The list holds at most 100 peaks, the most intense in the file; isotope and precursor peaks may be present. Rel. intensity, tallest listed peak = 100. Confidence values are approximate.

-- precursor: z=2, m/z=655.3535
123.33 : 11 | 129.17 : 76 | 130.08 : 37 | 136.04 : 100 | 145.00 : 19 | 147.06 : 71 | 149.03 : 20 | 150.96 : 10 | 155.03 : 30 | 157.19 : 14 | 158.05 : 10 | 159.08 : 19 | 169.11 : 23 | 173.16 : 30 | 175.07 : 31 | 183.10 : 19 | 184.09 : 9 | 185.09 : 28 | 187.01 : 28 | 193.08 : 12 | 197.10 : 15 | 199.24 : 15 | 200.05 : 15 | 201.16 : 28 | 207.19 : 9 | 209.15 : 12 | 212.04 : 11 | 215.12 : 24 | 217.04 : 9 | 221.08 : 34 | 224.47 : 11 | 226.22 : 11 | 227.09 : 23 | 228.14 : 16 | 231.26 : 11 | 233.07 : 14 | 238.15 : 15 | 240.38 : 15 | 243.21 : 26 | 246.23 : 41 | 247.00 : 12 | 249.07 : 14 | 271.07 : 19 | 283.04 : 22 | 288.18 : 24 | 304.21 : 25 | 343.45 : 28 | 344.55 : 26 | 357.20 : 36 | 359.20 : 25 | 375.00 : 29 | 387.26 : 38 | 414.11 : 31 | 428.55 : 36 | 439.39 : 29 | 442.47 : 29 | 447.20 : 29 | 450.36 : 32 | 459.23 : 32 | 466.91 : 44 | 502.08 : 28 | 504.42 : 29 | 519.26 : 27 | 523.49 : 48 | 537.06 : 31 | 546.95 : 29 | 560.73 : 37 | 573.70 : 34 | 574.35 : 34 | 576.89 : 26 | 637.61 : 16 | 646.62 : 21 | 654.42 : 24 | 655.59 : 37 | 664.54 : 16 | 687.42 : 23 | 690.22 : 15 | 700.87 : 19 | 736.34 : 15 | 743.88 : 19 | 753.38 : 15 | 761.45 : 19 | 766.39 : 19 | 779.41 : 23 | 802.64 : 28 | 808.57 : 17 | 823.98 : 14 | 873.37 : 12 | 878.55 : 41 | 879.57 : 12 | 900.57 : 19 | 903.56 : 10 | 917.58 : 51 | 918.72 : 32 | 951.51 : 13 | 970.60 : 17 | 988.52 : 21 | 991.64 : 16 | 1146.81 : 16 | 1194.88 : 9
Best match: YGTADDLKSLVK
ID confidence: 0.99
Elemental formula: C58H96N14O20; Monoisotopic mass: 1308.6925 Da; Explained intensity: 23%; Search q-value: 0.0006; Protein match: Alpha-amylase (FOXG_16920, A0A0J9WA39); Species: Fusarium oxysporum; Observed mass: 1308.692 Da; Order not fixed by the main ion series: Y1-G2, K8-S9
Peaks accounted for: y1-18 (129.17) | y1 (147.06) | a2 (193.08) | b2 (221.08) | y2 (246.23) | b3-18 (304.21) | y3 (359.20) | y8^2 (459.23) | y5 (574.35) | precursor-18^2 (646.62) | y6 (687.42) | b7 (736.34) | y7 (802.64) | y8 (917.58) | y8 iso1 (918.72) | b9 (951.51) | y9-18 (970.60) | y9 (988.52)

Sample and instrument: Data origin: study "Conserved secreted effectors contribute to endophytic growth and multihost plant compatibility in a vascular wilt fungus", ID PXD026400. Taxonomy: Fusarium oxysporum f. sp. lycopersici 4287. Apoplastic fluid or culture filtrate concentrated on 3 kDa cutoff Amicon columns, separated by SDS-PAGE, gel pieces excised and in-gel trypsin digested; LC-MS/MS on LTQ Orbitrap Elite. The sample: strain: 4287; extract: secreted proteins, 3 kDa cutoff concentrate, in-gel trypsin digest. Digest: trypsin. Acquisition was done on LTQ Orbitrap Elite. MS2 resolution: low (0.5 m/z tolerance).